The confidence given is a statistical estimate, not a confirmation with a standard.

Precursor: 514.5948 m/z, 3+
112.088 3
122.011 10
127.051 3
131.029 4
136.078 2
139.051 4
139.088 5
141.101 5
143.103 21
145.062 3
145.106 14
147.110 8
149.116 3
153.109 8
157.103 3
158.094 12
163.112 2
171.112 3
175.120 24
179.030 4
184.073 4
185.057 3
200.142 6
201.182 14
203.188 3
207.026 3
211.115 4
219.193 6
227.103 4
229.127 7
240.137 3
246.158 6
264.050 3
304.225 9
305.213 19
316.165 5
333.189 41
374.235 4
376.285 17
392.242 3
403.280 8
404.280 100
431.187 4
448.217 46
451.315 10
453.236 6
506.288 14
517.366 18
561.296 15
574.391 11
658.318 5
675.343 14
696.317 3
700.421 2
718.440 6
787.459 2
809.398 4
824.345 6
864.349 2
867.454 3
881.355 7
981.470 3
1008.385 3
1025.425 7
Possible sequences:
  (+304.21)-VIGSGC(+45.99)NLDSAR (99%)
PTMs: an iTRAQ 8-plex tag on the N-terminus and methylthio (MMTS) blocking on C6 | Formula: C55[13C]7H108N19[15N]O21S2 | Share of listed intensity explained: 67% | Cleavages seen: 11 of 11 | Measured neutral mass: 1540.763 Da
Peaks accounted for:
* 404.280 = b1
* 448.217 = y4
* 333.189 = y3
* 175.120 = y1
* 305.213 = cleaved tag
* 517.366 = b2
* 376.285 = a1
* 561.296 = y5
* 675.343 = y6
* 158.094 = y1-NH3
* 574.391 = b3
* 881.355 = y8
* 229.127 = y2-NH3
* 1025.425 = y10
* 246.158 = y2
* 718.440 = b5
* 824.345 = y7
* 658.318 = y6-NH3
* 316.165 = y3-NH3
* 179.030 = int GC(+45.99)-CO
* 431.187 = y4-NH3
* 981.470 = b7
* 171.112 = int IG
* 112.088 = Imm-R-NH3
* 1008.385 = y10-NH3
* 145.062 = int GS
* 264.050 = int C(+45.99)N
* 207.026 = int GC(+45.99)
* 127.051 = int GS-H2O
* 867.454 = b6
* 700.421 = b5-H2O
* 864.349 = y8-NH3

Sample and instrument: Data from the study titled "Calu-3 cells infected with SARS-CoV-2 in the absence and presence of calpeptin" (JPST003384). Sample origin: Homo sapiens. Recorded for this sample: strain: Calu-3; material: cells. Protease for the digest: trypsin. Which instrument? TripleTOF 5600.